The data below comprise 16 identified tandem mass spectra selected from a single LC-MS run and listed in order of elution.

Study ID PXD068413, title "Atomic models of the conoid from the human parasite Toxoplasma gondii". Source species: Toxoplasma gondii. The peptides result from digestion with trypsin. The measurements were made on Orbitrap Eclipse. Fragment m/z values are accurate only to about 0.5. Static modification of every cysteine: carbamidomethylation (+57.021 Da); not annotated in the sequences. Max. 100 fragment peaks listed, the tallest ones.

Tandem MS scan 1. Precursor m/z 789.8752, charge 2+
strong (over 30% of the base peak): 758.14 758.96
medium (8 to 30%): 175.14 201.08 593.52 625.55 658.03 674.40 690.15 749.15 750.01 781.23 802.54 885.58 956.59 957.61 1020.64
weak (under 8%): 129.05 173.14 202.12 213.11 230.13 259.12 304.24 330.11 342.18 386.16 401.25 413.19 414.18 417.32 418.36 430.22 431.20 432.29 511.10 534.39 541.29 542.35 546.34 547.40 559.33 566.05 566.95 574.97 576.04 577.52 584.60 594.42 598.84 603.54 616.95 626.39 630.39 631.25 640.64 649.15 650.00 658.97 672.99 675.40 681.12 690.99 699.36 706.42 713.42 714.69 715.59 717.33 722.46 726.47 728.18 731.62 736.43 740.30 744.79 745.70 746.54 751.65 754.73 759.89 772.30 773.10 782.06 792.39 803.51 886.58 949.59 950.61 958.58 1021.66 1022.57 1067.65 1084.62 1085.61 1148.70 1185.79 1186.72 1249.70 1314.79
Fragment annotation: 175.14 y1, 304.24 y2, 417.32 y3, 546.34 y4, 674.40 y5, 802.54 y6, 949.59 y7, 1020.64 y8, 1148.70 y9, 1249.70 y10, 625.55 y10++, 690.15 y11++, 201.08 b2, 330.11 b3, 431.20 b4, 559.33 b5, 630.39 b6, 413.19 b4-H2O, 541.29 b5-H2O, 173.14 a2, 781.23 precursor-H2O++, 418.36 y3 isotope, 432.29 b4 isotope, 547.40 y4 isotope, 631.25 b6 isotope, 675.40 y5 isotope, 803.51 y6 isotope, 950.61 y7 isotope, 1021.66 y8 isotope
Putative IDs:
#1 AEETQAM[+15.9949]KQEIER | very high, 99%
Mods: oxidation on M7; Precursor mass error: +0.2 ppm; Organism: Toxoplasma gondii

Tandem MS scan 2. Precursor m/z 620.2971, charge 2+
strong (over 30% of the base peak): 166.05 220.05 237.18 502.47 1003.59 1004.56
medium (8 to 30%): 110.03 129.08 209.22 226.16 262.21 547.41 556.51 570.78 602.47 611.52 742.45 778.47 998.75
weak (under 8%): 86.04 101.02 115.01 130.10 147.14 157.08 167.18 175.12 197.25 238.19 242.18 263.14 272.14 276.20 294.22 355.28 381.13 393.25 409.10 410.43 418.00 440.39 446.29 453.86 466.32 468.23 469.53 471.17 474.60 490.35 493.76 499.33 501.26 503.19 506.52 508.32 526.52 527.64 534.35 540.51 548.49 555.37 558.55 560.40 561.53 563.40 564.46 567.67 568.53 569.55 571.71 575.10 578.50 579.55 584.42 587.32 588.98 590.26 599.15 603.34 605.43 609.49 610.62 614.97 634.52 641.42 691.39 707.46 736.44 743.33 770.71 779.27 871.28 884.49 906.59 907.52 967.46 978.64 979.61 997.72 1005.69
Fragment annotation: 175.12 y1, 262.21 y2, 563.40 y4, 707.46 y6, 778.47 y7, 1003.59 y9, 502.47 y9++, 570.78 y10++, 237.18 b2, 978.64 b9, 209.22 a2, 602.47 b6-H2O or y5-H2O, 611.52 precursor-H2O++, 110.03 immonium H, 779.27 y7 isotope, 1004.56 y9 isotope
Putative IDs:
#1 VHPQASGWDSR | very high, 99%
Mods: none; Precursor mass error: +0.3 ppm; Organism: Toxoplasma gondii

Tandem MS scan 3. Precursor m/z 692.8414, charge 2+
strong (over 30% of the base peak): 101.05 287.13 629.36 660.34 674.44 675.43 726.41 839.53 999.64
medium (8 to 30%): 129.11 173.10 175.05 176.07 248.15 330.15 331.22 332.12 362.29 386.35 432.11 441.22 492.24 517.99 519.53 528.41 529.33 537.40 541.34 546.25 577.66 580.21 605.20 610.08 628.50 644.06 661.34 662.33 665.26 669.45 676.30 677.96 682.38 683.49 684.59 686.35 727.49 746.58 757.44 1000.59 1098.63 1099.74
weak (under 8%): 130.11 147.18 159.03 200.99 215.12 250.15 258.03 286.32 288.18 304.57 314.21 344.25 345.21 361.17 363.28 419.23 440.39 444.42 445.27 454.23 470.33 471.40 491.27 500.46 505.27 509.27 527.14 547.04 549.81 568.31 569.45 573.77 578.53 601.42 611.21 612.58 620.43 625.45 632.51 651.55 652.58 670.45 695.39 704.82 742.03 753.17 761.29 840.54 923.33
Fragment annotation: 175.05 y1, 470.33 y4, 541.34 y5, 669.45 y7, 726.41 y8, 839.53 y9, 999.64 y10, 1098.63 y11, 549.81 y11++, 287.13 b3, 386.35 b4, 546.25 b5, 670.45 y7 isotope, 727.49 y8 isotope, 840.54 y9 isotope, 1000.59 y10 isotope, 1099.74 y11 isotope
Putative IDs:
#1 SAQVCIGGAATGHR | very high, 99%
Mods: only the fixed ones; Precursor mass error: +0.4 ppm; Organism: Toxoplasma gondii

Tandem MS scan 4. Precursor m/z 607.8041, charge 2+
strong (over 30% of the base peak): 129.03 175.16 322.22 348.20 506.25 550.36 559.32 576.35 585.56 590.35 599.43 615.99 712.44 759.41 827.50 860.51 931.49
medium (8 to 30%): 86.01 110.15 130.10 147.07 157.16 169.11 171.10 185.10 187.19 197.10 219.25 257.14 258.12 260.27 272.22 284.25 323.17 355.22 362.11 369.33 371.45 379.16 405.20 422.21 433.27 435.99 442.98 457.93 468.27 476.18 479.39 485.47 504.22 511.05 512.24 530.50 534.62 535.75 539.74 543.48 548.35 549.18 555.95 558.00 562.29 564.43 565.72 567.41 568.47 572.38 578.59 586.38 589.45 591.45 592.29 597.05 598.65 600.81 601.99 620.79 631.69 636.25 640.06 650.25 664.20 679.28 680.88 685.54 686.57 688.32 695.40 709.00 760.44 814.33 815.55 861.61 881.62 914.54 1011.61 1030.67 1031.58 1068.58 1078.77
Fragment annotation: 175.16 y1, 272.22 y2, 559.32 y5, 688.32 y6, 759.41 y7, 860.51 y8, 931.49 y9, 1030.67 y10, 564.43 y11++, 185.10 b2, 284.25 b3, 355.22 b4, 814.33 b9, 157.16 a2 or y1-H2O, 760.44 y7 isotope, 861.61 y8 isotope, 1031.58 y10 isotope
Putative IDs:
#1 SPVATAETGEPR | very high, 99%
Mods: none; Precursor mass error: -0.2 ppm; Organism: Toxoplasma gondii

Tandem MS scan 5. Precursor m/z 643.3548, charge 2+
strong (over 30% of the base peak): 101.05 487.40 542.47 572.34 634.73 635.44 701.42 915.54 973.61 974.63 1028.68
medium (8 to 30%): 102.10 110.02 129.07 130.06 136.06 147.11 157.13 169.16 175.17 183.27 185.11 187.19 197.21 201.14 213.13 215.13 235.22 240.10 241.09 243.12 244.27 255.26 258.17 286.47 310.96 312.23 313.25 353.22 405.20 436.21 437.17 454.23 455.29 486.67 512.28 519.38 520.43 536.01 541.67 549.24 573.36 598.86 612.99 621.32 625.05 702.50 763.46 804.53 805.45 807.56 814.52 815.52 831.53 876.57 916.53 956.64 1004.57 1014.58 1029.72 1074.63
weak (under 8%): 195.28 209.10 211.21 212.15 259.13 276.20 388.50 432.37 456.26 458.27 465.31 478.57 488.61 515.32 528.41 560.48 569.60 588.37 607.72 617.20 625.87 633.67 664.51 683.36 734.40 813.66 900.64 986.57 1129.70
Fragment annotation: 175.17 y1, 813.66 y7, 900.64 y8, 1028.68 y9, 1129.70 y10, 258.17 b2, 804.53 b7, 1014.58 b9, 157.13 y1-H2O, 255.26 y2-NH3, 465.31 y4-NH3, 240.10 b2-H2O, 129.07 a1, 986.57 a9, 634.73 precursor-H2O++, 805.45 b7 isotope, 1029.72 y9 isotope
Putative IDs:
#1 RTQSPSFPLPR | very high, 98%
Mods: none; Precursor mass error: +0.9 ppm; Organism: Toxoplasma gondii

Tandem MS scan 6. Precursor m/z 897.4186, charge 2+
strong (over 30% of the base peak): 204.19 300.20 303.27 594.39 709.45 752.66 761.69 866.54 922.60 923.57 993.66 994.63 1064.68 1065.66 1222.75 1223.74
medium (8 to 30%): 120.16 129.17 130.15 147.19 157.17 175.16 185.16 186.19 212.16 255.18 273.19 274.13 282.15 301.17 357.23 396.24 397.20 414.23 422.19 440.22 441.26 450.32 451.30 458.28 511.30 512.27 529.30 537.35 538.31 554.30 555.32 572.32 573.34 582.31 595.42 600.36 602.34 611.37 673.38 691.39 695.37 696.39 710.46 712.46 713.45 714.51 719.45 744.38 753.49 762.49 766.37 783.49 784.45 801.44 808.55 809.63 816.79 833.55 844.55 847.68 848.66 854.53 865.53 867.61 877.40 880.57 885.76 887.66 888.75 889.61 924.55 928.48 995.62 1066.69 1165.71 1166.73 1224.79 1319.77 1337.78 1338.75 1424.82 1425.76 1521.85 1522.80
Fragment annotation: 147.19 y1, 204.19 y2, 303.27 y3, 450.32 y4, 537.35 y5, 594.39 y6, 709.45 y7, 808.55 y8, 865.53 y9, 922.60 y10, 993.66 y11, 1064.68 y12, 1165.71 y13, 1222.75 y14, 1337.78 y15, 1424.82 y16, 1521.85 y17, 761.69 y17++, 273.19 b3, 572.32 b6, 801.44 b9, 129.17 y1-H2O, 691.39 y7-H2O, 255.18 b3-H2O, 440.22 b5-NH3, 554.30 b6-H2O, 555.32 b6-NH3, 611.37 b7-H2O, 712.46 b8-H2O, 783.49 b9-H2O, 854.53 b10-H2O, 888.75 precursor-H2O++, 120.16 immonium F, 441.26 b5-NH3 isotope, 538.31 y5 isotope, 595.42 y6 isotope, 710.46 y7 isotope, 923.57 y10 isotope, 994.63 y11 isotope, 1065.66 y12 isotope, 1166.73 y13 isotope, 1223.74 y14 isotope, 1338.75 y15 isotope, 1425.76 y16 isotope, 1522.80 y17 isotope
Putative IDs:
#1 ASNPSDGTAAGGVDGSFVGK | very high, 99%
Mods: none; Precursor mass error: -0.1 ppm; Organism: Toxoplasma gondii

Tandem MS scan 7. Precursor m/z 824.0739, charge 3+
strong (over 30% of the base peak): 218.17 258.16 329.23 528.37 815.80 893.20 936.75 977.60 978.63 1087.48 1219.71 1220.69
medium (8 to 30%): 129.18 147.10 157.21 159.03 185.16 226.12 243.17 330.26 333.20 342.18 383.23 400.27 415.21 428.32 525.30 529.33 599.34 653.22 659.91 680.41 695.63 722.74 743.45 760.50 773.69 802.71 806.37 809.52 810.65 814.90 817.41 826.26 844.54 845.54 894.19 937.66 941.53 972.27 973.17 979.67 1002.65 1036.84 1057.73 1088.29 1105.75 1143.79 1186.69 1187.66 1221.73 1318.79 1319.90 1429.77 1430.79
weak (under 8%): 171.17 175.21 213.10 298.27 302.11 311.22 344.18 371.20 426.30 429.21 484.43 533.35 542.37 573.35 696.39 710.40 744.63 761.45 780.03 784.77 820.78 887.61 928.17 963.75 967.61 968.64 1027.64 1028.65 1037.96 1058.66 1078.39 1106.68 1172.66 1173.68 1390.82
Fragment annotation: 175.21 y1, 743.45 y6, 1057.73 y9, 1186.69 y10, 722.74 y12++, 780.03 y13++, 893.20 y15++, 936.75 y16++, 1036.84 y18++, 1087.48 y19++, 1143.79 y20++, 185.16 b2, 298.27 b3, 599.34 b6, 1027.64 b10, 157.21 a2 or y1-H2O, 528.37 y4 or b5, 844.54 y7 or y14++, 972.27 b18++ or y17++, 744.63 y6 isotope, 1058.66 y9 isotope, 1187.66 y10 isotope
Putative IDs:
#1 LAITEASPEDEKENVTSQPQQR | very high, 98%
Mods: none; Precursor mass error: +0.6 ppm; Organism: Toxoplasma gondii

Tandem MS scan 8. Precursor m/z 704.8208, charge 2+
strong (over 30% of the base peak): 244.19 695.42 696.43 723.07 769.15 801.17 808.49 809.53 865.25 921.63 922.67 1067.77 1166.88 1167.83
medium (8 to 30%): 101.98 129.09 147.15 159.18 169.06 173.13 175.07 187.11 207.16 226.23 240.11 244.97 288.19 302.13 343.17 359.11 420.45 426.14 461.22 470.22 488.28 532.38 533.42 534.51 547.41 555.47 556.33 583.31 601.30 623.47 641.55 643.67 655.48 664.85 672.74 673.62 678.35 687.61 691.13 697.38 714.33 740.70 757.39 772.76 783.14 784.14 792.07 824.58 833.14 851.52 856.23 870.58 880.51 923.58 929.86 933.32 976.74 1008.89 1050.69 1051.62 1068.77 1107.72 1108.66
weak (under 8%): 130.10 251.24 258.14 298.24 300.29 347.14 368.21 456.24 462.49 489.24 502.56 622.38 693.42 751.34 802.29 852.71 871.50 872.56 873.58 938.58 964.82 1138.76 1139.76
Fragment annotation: 347.14 y3, 461.22 y4, 532.38 y5, 695.42 y6, 808.49 y7, 921.63 y8, 1050.69 y9, 1107.72 y10, 173.13 b2, 302.13 b3, 359.11 b4, 488.28 b5, 601.30 b6, 678.35 y6-NH3, 470.22 b5-H2O, 583.31 b6-H2O, 489.24 b5 isotope, 533.42 y5 isotope, 809.53 y7 isotope, 922.67 y8 isotope, 1051.62 y9 isotope, 1108.66 y10 isotope
Putative IDs:
#1 DGEGELIYANGDR | very high, 99%
Mods: none; Precursor mass error: +0.3 ppm; Organism: Toxoplasma gondii

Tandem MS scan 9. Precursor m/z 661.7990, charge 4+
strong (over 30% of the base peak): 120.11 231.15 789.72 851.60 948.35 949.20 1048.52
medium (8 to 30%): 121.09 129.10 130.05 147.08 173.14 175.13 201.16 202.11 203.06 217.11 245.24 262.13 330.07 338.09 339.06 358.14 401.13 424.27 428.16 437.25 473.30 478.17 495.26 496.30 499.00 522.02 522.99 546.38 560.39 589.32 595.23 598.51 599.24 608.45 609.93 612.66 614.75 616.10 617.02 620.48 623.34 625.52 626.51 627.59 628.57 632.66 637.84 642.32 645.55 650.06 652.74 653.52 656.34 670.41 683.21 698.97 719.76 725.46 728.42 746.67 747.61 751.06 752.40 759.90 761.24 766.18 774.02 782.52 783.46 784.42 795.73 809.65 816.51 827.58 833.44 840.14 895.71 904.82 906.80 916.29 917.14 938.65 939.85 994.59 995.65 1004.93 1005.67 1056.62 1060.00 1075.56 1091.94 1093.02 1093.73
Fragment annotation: 147.08 y1, 496.30 y4, 595.23 y5, 782.52 y13++, 840.14 y14++, 262.13 y2 or b2, 948.35 y16++ or b9-H2O, 120.11 immonium F
Putative IDs:
#1 FNSNSSISEDAKDKSM[+15.9949]YEVSFDK | very high, 99%
Mods: oxidation on M16; Precursor mass error: +0.9 ppm; Organism: Toxoplasma gondii

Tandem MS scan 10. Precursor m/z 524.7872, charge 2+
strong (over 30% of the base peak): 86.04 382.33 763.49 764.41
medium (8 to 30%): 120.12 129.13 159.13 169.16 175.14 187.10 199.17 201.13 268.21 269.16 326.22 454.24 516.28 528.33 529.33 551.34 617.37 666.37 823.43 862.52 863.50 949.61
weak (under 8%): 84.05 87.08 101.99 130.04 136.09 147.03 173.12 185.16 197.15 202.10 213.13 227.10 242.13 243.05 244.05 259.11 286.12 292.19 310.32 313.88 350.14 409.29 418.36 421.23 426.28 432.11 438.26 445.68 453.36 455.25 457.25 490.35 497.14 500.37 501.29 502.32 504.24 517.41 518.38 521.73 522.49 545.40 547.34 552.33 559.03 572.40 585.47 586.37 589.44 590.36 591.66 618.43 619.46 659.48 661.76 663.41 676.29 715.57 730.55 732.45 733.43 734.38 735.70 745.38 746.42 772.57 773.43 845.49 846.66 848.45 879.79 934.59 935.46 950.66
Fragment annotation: 310.32 y2, 438.26 y3, 551.34 y4, 666.37 y5, 763.49 y6, 382.33 y6++, 862.52 y7, 949.61 y8, 187.10 b2, 286.12 b3, 129.13 y1-H2O, 292.19 y2-H2O, 421.23 y3-NH3, 745.38 y6-H2O, 845.49 y7-NH3, 169.16 b2-H2O, 268.21 b3-H2O, 159.13 a2, 86.04 immonium L/I, 136.09 immonium Y, 552.33 y4 isotope, 764.41 y6 isotope, 950.66 y8 isotope
Putative IDs:
#1 VSVPDIQYK | very high, 99%
Mods: none; Precursor mass error: -0.2 ppm; Organism: Toxoplasma gondii

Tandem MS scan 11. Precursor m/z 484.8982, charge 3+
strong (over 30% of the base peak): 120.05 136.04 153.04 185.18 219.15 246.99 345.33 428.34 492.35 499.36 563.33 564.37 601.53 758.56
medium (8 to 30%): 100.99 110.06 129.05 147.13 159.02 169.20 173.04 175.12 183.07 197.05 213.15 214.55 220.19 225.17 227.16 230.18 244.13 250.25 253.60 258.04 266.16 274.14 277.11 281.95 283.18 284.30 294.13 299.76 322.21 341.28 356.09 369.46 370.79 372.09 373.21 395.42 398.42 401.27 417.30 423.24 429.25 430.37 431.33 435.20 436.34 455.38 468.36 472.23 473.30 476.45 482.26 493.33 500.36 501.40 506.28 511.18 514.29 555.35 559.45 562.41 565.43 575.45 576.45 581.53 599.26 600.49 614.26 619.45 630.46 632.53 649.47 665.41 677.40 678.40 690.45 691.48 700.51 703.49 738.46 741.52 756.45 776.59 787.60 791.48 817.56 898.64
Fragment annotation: 175.12 y1, 274.14 y2, 345.33 y3, 492.35 y4, 563.33 y5, 776.59 y7, 562.41 b5, 791.48 b7, 219.15 a2, 246.99 b2 or y4++, 677.40 b6 or y12++, 120.05 immonium F, 493.33 y4 isotope, 564.37 y5 isotope
Putative IDs:
#1 VFEDADNVAM[+15.9949]AVR | very high, 99%
Mods: oxidation on M10; Precursor mass error: +0.9 ppm; Organism: Toxoplasma gondii

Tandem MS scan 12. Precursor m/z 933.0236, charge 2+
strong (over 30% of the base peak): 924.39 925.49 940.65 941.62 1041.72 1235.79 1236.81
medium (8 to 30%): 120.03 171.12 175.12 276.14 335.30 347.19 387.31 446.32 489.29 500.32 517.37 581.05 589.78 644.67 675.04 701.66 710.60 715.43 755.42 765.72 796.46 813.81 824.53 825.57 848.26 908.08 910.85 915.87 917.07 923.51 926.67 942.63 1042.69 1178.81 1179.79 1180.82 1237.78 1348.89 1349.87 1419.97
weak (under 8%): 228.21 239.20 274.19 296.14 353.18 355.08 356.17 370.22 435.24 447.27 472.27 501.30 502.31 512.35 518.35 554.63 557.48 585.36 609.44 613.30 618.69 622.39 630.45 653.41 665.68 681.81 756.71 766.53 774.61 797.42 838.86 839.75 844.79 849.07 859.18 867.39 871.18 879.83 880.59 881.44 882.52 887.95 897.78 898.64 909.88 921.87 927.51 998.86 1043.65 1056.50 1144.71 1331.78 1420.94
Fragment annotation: 175.12 y1, 387.31 y3, 557.48 y5, 644.67 y6, 715.43 y7, 940.65 y9, 1041.72 y10, 1178.81 y11, 1235.79 y12, 1348.89 y13, 675.04 y13++, 1419.97 y14, 710.60 y14++, 774.61 y15++, 848.26 y16++, 171.12 b2, 446.32 b4, 517.37 b5, 630.45 b6, 824.53 b8, 581.05 y11-H2O++, 1331.78 y13-NH3, 701.66 y14-H2O++, 765.72 y15-H2O++, 500.32 b5-NH3, 489.29 a5, 796.46 a8, 924.39 precursor-H2O++, 120.03 immonium F, 518.35 b5 isotope, 941.62 y9 isotope, 1042.69 y10 isotope, 1179.79 y11 isotope, 1236.81 y12 isotope, 1349.87 y13 isotope, 1420.94 y14 isotope
Putative IDs:
#1 AVFQALGHTPQASAVVIR | very high, 99%
Mods: none; Precursor mass error: +0.4 ppm; Organism: Toxoplasma gondii

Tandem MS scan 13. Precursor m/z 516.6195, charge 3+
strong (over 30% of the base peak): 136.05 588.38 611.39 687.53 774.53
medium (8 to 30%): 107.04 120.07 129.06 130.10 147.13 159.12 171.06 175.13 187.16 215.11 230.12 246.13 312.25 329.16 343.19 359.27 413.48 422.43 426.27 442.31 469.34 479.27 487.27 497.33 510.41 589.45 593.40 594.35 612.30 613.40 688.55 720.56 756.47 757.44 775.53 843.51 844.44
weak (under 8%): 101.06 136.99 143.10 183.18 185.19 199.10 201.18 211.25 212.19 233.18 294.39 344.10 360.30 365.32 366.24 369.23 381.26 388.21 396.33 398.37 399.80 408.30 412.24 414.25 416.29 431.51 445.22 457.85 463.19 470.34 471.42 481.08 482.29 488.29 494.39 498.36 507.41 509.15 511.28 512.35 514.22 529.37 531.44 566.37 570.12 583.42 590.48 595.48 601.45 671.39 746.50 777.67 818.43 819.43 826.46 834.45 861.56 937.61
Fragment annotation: 147.13 y1, 246.13 y2, 359.27 y3, 487.27 y4, 588.38 y5, 687.53 y6, 774.53 y7, 937.61 y8, 199.10 b2, 312.25 b3, 369.23 b4, 426.27 b5, 497.33 b6, 611.39 b7, 861.56 b9, 408.30 b5-H2O, 479.27 b6-H2O, 422.43 b9-H2O++, 171.06 a2, 756.47 y7-H2O or b8-H2O, 136.05 immonium Y, 360.30 y3 isotope, 589.45 y5 isotope, 612.30 b7 isotope, 688.55 y6 isotope, 775.53 y7 isotope
Putative IDs:
#1 TPLGGANYSVTQLVK | very high, 99%
Mods: none; Precursor mass error: +0.8 ppm; Organism: Toxoplasma gondii

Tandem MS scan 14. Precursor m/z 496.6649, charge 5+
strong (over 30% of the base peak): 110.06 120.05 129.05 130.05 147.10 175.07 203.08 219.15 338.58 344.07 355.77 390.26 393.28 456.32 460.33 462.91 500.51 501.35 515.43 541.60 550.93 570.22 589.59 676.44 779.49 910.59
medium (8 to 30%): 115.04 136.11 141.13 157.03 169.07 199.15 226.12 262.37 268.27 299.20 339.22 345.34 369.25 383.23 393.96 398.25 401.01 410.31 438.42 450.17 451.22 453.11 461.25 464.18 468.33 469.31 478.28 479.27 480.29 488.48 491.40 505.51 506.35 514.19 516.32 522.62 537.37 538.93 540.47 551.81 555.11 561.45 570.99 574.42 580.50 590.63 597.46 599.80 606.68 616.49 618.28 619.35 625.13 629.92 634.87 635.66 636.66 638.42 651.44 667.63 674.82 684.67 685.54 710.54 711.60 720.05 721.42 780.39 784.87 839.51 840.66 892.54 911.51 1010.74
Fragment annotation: 147.10 y1, 460.33 y4, 597.46 y5, 710.54 y6, 355.77 y6++, 839.51 y7, 910.59 y8, 589.59 y11++, 393.28 y11+++, 625.13 y12++, 462.91 y13+++, 500.51 y14+++, 203.08 b2, 1010.74 b19++, 129.05 y1-H2O, 892.54 y8-H2O, 175.07 a2, 110.06 immonium H, 461.25 y4 isotope, 911.51 y8 isotope
Putative IDs:
#1 DSPQTHSLDLHAPAVAELHSLLK | very high, 99%
Mods: none; Precursor mass error: +0.6 ppm; Organism: Toxoplasma gondii

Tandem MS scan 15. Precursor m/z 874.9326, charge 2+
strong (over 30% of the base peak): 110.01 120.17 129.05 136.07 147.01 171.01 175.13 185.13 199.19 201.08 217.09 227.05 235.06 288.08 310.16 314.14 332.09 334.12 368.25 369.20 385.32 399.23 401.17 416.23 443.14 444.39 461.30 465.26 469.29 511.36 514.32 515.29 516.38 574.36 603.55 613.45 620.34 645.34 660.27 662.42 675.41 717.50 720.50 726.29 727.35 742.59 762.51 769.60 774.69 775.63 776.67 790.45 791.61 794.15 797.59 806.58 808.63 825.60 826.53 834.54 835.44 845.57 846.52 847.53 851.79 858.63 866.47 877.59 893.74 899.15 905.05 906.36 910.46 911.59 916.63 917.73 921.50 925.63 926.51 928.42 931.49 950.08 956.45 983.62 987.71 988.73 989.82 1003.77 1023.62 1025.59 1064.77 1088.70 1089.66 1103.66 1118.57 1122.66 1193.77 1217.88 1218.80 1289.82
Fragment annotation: 461.30 y4, 574.36 y5, 774.69 y7, 845.57 y8, 916.63 y9, 987.71 y10, 1088.70 y11, 1217.88 y12, 332.09 b3, 314.14 b3-H2O, 217.09 a2, 846.52 y8 isotope, 917.73 y9 isotope, 988.73 y10 isotope
Putative IDs:
#1 EDSEAETAAASLLNLSK | very high, 99%
Mods: none; Precursor mass error: +1.7 ppm; Organism: Toxoplasma gondii

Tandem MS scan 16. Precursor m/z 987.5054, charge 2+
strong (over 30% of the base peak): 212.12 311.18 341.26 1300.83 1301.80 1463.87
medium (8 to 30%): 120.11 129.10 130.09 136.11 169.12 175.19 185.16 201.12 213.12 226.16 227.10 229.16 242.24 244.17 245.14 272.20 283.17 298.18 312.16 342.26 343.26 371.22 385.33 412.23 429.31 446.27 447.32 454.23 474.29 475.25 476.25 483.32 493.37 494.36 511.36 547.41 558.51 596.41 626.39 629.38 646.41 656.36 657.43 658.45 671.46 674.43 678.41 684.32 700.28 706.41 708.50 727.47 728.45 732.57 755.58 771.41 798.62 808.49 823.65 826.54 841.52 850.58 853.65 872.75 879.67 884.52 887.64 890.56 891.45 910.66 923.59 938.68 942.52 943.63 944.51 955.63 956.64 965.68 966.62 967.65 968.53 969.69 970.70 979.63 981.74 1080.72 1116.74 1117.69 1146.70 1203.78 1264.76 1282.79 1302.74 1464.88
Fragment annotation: 476.25 y4, 706.41 y6, 890.56 y8, 1116.74 y10, 1203.78 y11, 1300.83 y12, 1463.87 y13, 732.57 y13++, 887.64 y16++, 201.12 b2, 298.18 b3, 412.23 b4, 511.36 b5, 674.43 b6, 771.41 b7, 955.63 b9, 1282.79 y12-H2O, 493.37 b5-H2O, 656.36 b6-H2O, 841.52 b8-NH3, 938.68 b9-NH3, 483.32 a5, 646.41 a6, 136.11 immonium Y, 891.45 y8 isotope, 956.64 b9 isotope, 1117.69 y10 isotope, 1301.80 y12 isotope, 1464.88 y13 isotope
Putative IDs:
#1 SLPNVYPSPEALTELSEK | very high, 99%
Mods: none; Precursor mass error: -1.6 ppm; Organism: Toxoplasma gondii